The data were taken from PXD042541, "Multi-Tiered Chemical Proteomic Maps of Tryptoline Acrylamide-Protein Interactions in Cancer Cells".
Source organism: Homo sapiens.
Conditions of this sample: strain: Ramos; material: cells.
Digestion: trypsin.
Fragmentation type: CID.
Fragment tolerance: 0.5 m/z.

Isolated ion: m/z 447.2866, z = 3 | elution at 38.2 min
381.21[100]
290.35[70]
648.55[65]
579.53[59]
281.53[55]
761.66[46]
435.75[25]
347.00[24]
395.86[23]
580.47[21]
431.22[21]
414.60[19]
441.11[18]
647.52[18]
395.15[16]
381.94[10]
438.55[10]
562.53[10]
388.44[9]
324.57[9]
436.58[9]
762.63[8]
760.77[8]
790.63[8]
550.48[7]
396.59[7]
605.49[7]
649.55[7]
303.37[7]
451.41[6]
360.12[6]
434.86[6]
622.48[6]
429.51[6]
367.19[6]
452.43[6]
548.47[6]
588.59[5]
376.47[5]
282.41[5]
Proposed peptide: (tmtpro)-GSVVLEK(tmtpro) [moderate]; or (tmtpro)-AVTAIEK(tmtpro) [very weak]
Precursor neutral mass: 1338.838 Da
Marked peaks (first sequence):
| m/z | ion |
|---|---|
| 324.57 | b4²⁺ |
| 381.21 | b5²⁺ |
| 431.22 | b2-H2O |
| 451.41 | y1 |
| 548.47 | b3 |
| 562.53 | y2-H2O |
| 647.52 | b4 |
| 760.77 | b5 |